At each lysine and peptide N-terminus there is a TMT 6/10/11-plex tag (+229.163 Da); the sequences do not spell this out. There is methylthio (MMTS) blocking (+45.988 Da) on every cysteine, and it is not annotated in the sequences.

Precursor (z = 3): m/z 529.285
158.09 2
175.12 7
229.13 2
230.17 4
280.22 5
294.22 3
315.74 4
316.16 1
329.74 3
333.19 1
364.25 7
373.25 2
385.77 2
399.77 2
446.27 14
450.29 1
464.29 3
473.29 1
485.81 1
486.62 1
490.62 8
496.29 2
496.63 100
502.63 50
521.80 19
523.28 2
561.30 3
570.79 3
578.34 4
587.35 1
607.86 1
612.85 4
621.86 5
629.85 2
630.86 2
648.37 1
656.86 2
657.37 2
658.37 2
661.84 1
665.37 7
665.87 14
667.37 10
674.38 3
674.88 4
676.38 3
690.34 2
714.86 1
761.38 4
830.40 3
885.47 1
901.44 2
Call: KAS(+79.97)AEDLSAR - almost certain
Bond coverage: 8 of 9 | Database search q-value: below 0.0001 | Source protein: Cardiac-enriched FHL2-interacting protein (CEFIP, D3Z1D3) | Protein positions: 811-820 | Species: Mus musculus | Residues the ladder does not order: S8-A9
Peaks accounted for:
* 175.12 = y1
* 333.19 = y3
* 446.27 = y4
* 561.30 = y5
* 690.34 = y6
* 761.38 = y7
* 294.22 = b1++
* 329.74 = b2++
* 570.79 = b6++
* 158.09 = y1-NH3
* 229.13 = y2-NH3
* 316.16 = y3-NH3
* 830.40 = y8-H3PO4
* 901.44 = y9-H3PO4
* 364.25 = b3-H3PO4++
* 399.77 = b4-H3PO4++
* 464.29 = b5-H3PO4++
* 521.80 = b6-H3PO4++
* 578.34 = b7-H3PO4++
* 621.86 = b8-H3PO4++
* 661.84 = b8-H2O++
* 657.37 = b9-H3PO4++
* 496.63 = precursor-H3PO4+++
* 523.28 = precursor-H2O+++
* 230.17 = whole tag

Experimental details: organism=Mus musculus. enzyme=trypsin. The spectra were recorded on Orbitrap Fusion Lumos.